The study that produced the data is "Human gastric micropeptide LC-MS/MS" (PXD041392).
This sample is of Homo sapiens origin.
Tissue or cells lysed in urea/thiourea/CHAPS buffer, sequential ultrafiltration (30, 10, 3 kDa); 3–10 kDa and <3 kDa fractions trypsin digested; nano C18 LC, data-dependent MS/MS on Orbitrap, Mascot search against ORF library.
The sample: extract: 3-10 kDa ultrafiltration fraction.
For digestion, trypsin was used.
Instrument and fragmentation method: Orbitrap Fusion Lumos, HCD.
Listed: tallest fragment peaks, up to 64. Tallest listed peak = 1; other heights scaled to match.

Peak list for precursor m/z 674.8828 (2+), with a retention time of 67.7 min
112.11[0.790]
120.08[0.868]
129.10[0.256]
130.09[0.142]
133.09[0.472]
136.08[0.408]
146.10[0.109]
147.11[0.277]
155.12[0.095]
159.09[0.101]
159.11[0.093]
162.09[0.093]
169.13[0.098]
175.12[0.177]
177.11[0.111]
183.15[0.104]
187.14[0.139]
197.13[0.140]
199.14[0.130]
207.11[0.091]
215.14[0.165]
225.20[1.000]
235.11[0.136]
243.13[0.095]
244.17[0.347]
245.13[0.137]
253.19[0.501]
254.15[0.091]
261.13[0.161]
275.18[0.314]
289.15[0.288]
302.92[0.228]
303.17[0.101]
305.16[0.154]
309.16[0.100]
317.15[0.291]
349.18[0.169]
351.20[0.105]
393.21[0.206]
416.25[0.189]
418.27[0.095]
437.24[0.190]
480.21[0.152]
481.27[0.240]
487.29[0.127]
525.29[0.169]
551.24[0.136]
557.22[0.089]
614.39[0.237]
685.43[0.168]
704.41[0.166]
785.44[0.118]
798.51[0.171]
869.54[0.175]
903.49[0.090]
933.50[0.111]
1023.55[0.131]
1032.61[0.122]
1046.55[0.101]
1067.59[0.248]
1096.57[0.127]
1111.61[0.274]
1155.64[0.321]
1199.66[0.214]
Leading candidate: (+26)-LLYAFAEATVPK
Probability: 0.35
Measured neutral mass: 1347.751 Da
Assignments:
y1 +K	147.11
y2 +P	244.17
y9	933.50
y10 +Y	1096.57
b2 +(+26)-LL	253.19
b3 +Y	416.25
b4 +A	487.29
y1-H2O	129.10
y1-NH3	130.09
a1	112.11
a2	225.20
immonium F	120.08
immonium Y	136.08